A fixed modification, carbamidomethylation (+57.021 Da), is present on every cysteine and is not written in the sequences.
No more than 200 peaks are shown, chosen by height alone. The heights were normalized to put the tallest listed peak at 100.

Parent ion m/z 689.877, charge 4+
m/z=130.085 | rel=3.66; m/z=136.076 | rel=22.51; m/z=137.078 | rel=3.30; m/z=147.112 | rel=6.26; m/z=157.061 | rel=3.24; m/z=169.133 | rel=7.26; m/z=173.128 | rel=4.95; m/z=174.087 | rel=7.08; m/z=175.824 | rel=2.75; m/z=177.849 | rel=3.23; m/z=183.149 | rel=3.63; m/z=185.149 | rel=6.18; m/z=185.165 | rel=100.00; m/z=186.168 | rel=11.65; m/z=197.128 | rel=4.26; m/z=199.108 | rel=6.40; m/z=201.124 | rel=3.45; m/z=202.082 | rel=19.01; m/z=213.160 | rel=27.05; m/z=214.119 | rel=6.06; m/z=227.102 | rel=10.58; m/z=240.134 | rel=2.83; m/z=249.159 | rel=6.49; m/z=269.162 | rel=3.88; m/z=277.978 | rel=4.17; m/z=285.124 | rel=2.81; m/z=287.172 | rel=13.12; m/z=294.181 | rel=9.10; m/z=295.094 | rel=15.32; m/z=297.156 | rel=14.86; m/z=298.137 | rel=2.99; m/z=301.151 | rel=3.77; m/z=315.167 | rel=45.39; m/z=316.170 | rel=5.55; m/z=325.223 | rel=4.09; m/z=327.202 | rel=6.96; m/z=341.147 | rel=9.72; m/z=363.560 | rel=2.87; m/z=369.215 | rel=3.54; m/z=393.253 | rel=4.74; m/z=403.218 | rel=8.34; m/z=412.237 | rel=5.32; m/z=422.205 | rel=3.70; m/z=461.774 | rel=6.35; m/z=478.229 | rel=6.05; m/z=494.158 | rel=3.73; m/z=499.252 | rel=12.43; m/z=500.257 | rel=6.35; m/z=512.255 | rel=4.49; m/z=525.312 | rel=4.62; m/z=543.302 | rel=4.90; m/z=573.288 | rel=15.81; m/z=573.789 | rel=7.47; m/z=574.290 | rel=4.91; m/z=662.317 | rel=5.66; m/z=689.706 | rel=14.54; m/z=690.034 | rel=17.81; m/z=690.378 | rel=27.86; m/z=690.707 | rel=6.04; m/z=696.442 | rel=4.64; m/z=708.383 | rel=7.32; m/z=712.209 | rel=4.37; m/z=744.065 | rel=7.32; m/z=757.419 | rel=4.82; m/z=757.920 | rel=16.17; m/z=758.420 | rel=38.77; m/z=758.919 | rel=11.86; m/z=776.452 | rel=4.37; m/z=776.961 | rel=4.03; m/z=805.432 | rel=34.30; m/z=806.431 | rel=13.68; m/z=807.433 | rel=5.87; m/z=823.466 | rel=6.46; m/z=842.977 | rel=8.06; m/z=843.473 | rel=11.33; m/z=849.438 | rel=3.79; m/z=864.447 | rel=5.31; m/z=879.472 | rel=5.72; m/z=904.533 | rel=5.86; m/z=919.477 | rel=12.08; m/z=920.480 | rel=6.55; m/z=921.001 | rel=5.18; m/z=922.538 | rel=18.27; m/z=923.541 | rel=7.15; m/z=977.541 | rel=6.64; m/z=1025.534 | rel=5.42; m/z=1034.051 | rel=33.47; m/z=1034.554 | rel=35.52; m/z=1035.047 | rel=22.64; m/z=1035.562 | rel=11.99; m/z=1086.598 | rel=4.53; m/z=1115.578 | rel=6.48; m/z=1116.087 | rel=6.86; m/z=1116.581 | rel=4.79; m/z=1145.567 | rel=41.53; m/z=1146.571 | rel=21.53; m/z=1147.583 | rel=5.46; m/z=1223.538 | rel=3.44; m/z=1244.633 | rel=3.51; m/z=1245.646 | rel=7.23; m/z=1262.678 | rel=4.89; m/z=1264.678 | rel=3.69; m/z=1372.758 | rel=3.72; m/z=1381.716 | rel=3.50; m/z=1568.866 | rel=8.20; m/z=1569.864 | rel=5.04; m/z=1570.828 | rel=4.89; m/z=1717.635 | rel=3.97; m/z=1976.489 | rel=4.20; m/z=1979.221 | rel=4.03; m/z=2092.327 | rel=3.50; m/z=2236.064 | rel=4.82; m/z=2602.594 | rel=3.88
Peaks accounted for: 147.11 y1 +K; 294.18 y2 +F; 393.25 y3 +V; 197.13 y3++; 708.38 y6 +PSM; 805.43 y7 +P; 403.22 y7++; 919.48 y8 +N; 1145.57 y10 +PE; 573.29 y10++; 1244.63 y11 +V; 1568.87 y14 +PVK; 921.00 y17++ +GSK; 1034.05 y19++ +PE; 1115.58 y20++ +Y; 744.07 y20+++; 213.16 b2 +LV; 327.20 b3 +N; 130.09 y1-NH3; 297.16 y5-H2O++; 1025.53 y19-NH3++; 185.17 a2; 173.13 int. SL-CO; 174.09 int. NS-CO; 199.11 int. PE-CO; 201.12 int. SL; 202.08 int. NS; 214.12 int. VN; 227.10 int. PE; 301.15 int. VNS; 315.17 int. NSL; 325.22 int. KPV; 341.15 int. PEN; 478.23 int. NSLY; 499.25 int. PEGSK; 512.26 int. PPSMV; 136.08 immonium Y; 137.08 immonium Y iso1; 186.17 a2 iso1; 316.17 int. NSL iso1; 500.26 int. PEGSK iso1; 573.79 y10++ iso1; 574.29 y10++ iso2; 806.43 y7 iso1; 807.43 y7 iso2; 920.48 y8 iso1; 1034.55 y19++ iso1; 1035.05 y19++ iso2; 1116.09 y20++ iso1; 1116.58 y20++ iso2; 1146.57 y10 iso1; 1147.58 y10 iso2; 1569.86 y14 iso1
Matches: {"LVNSLYPEGSKPVKVPENPPSMVFK": "near certain"}
Formula: C127H202N30O36S; Matched intensity: 62%; From protein: Transgelin (Tagln, P37804); Protein positions: 65-89; Organism: Mus musculus; Observed mass: 2755.479 Da

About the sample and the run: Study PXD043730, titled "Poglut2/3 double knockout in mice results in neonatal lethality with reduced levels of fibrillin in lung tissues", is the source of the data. The specimen is from Mus musculus. The proteins had been digested by trypsin. Acquired on Q Exactive with HCD.